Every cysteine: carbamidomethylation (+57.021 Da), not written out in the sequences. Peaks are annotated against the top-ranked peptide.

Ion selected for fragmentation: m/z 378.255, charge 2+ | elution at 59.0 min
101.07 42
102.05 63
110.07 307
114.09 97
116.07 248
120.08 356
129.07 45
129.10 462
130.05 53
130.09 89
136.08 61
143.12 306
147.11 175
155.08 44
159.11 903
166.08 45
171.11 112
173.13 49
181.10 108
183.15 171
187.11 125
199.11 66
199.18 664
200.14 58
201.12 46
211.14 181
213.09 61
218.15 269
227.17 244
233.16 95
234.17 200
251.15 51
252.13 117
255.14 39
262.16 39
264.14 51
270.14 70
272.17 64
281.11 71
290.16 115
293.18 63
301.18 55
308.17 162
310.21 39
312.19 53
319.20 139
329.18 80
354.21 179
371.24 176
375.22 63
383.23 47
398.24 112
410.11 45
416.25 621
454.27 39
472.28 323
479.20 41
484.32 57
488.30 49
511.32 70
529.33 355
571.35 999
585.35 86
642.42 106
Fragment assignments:
147.11  y(1)
218.15  y(2)
319.20  y(3)
416.25  y(4)
529.33  y(5)
642.42  y(6)
227.17  b(2)
129.10  y(1)-H2O
130.09  y(1)-NH3
200.14  y(2)-H2O
201.12  y(2)-NH3
301.18  y(3)-H2O
398.24  y(4)-H2O
511.32  y(5)-H2O
199.18  a(2)
252.13  int PTA-H2O
270.14  int PTA
312.19  int LPT
383.23  int LPTA
Plausible peptides:
1. LLLPTAK, probability 0.99
Mods: none | Calculated monoisotopic mass: 754.4953 Da | Share of listed intensity explained: 36% | Backbone bonds with an ion: 6 of 6 | Taxon: Bacillus subtilis | Precursor neutral mass: 754.495 Da | Order taken from the database: none

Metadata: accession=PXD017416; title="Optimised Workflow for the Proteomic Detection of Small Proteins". organism=Bacillus subtilis subsp. subtilis str. 168. Experimental condition: strain: 168 trp+; material: cells (intracellular proteins); extract: Lys-C digest; method: Q Exactive, HCD. Frag. method: HCD.